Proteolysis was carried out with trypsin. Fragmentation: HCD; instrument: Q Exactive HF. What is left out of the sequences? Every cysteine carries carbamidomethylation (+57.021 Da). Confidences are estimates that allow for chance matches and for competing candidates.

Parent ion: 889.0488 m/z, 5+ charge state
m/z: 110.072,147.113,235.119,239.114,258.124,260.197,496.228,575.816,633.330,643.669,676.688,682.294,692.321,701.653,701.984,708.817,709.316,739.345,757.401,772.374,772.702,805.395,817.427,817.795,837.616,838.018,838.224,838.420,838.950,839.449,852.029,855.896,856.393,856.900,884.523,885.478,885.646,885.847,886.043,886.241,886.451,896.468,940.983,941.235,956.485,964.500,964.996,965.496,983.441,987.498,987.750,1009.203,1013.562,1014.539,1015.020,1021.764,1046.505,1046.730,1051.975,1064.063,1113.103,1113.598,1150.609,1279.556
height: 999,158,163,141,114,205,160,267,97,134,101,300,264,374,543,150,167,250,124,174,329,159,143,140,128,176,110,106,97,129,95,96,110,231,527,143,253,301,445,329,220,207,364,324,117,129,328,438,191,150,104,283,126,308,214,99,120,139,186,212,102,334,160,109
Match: WATHGEPSEVNAHPHVSEHIVVVHNGIIEN(deam)HEPLREELK 50%; alternatively WATHGEPSEVNAHPHVSEHIVVVHN(deam)GIIENHEPLREELK 50%
Observed mass: 4440.208 Da
Identified fragments for the first candidate:
147.113: y1
260.197: y2
884.523: y7
1013.562: y8
1150.609: y9
575.816: y9 2+
633.330: y10 2+
839.449: y14 2+
896.468: y15 2+
964.996: y16 2+
643.669: y16 3+
1014.539: y17 2+
676.688: y17 3+
1064.063: y18 2+
1113.598: y19 2+
1009.203: y26 3+
258.124: b2
496.228: b4
682.294: b6
1279.556: b12
708.817: b13 2+
983.441: b18 2+
1051.975: b19 2+
701.653: b19 3+
739.345: b20 3+
772.374: b21 3+
805.395: b22 3+
838.420: b23 3+
956.485: y16-NH3 2+
885.646: precursor-NH3 5+
235.119: internal HP
239.114: internal TH
110.072: imm(H)
701.984: b19 3+ M+1
709.316: b13 2+ M+1
772.702: b21 3+ M+1
885.847: precursor-NH3 5+ M+1
886.043: precursor-NH3 5+ M+2
886.241: precursor-NH3 5+ M+3
965.496: y16 2+ M+1